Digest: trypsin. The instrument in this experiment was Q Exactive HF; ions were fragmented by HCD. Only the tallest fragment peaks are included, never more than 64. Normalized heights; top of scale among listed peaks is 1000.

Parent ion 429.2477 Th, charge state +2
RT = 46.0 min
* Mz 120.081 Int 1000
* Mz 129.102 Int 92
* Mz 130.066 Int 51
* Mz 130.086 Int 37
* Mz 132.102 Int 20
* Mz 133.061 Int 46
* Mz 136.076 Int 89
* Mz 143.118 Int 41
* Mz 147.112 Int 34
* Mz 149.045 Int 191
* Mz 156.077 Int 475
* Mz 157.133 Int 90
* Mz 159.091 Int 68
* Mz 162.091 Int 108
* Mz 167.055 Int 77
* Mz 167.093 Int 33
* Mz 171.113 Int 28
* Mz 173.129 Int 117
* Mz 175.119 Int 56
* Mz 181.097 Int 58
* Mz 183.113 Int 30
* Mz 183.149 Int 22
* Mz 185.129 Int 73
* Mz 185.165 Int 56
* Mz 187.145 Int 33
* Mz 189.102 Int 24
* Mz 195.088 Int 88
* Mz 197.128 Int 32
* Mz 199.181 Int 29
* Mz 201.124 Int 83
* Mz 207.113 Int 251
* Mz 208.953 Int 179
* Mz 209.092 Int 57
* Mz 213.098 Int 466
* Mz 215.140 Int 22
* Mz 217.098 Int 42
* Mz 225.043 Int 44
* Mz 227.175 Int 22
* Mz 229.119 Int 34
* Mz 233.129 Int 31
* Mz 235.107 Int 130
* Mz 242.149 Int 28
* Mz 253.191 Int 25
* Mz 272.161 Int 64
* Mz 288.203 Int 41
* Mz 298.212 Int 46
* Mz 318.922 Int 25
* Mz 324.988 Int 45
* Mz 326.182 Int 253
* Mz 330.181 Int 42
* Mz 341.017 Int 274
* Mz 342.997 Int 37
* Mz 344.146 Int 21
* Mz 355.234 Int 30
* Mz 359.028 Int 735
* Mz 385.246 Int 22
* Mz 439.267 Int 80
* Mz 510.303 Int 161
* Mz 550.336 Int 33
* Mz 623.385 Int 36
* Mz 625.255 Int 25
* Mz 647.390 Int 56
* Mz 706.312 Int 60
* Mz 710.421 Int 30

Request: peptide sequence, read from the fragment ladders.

Converting the precursor at m/z 429.2477 (2+) to neutral mass gives 856.481 Da.

y ladder, read from the C-terminal end, beginning with water plus a proton (19.018):
y1 156.077: +137.059 = H
y2 213.098: +57.021 = G
y3 326.182: +113.084 = L/I
y4 439.267: +113.085 = L/I
y5 510.303: +71.036 = A
y6 623.385: +113.082 = L/I
y7 710.421: +87.036 = S
Gap between the last y ion and the whole peptide (MH+): 147.07 = F

The peptide matched here is FSIAILGH; its mass is calculated as 856.481 Da. Caveat: nothing in these steps tells L from I.

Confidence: 99%
Fragment assignments:
mz,ion
120.08,F immonium
143.12,LG-CO internal
156.08,y1
157.13,IA-CO internal
171.11,LG internal
173.13,SI-CO internal
183.11,SI-H2O internal
185.13,IA internal
195.09,y2-H2O
199.18,IL-CO internal
201.12,SI internal
207.11,a2
213.10,y2
217.10,b2-H2O
227.18,IL internal
235.11,b2
272.16,SIA internal
298.21,IAI internal
326.18,y3
330.18,b3-H2O
355.23,AILG internal
385.25,SIAI internal
439.27,y4
510.30,y5
623.39,y6
710.42,y7